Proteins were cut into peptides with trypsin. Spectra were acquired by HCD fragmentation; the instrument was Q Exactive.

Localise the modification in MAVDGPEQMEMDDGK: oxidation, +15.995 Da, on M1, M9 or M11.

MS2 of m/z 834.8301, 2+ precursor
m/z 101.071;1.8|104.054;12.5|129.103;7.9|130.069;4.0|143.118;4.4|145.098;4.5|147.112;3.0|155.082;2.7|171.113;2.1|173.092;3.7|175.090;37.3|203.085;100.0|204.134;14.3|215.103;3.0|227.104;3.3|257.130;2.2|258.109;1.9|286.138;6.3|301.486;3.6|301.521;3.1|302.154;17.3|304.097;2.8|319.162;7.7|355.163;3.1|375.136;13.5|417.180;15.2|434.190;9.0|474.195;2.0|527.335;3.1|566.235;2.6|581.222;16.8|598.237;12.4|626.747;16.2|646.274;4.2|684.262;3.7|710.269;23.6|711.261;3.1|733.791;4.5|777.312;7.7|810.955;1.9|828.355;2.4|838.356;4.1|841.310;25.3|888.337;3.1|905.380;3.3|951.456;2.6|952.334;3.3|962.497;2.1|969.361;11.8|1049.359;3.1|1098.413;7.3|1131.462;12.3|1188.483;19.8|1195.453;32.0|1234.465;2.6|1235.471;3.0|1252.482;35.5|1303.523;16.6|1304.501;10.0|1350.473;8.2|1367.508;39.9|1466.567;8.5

The peptide is MAVDGPEQMEM(ox)DDGK, with the modification on M11. y5+ at 581.222 and y6+ at 710.269 will fit M11 but will not fit M9. When tested against b2+ at 203.085, y11+ at 1252.482 and y12+ at 1367.508, the placement at M11 holds and the placement at M1 does not.

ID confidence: secure, 99%
Labelled peaks:
101.071	Imm-Q
104.054	Imm-M
129.103	y1-H2O+
143.118	internal-AV-CO
147.112	y1+
155.082	internal-GP
171.113	internal-AV
175.090	a2+
203.085	b2+
204.134	y2+
215.103	internal-VD
227.104	internal-PE
258.109	internal-EQ
286.138	internal-AVD
302.154	b3+
319.162	y3+
355.163	internal-PEQ
417.180	b4+
434.190	y4+
474.195	b5+
566.235	y10-CH4SO++
581.222	y5+
598.237	y10++
626.747	y11++
684.262	y12++
710.269	y6+
733.791	y13++
777.312	y7-CH4SO+
828.355	b8+
841.310	y7+
952.334	y8-NH3+
969.361	y8+
1098.413	y9+
1131.462	y10-CH4SO+
1188.483	y11-CH4SO+
1195.453	y10+
1234.465	y11-H2O+
1235.471	b11+
1252.482	y11+
1350.473	y12-NH3+
1367.508	y12+
1466.567	y13+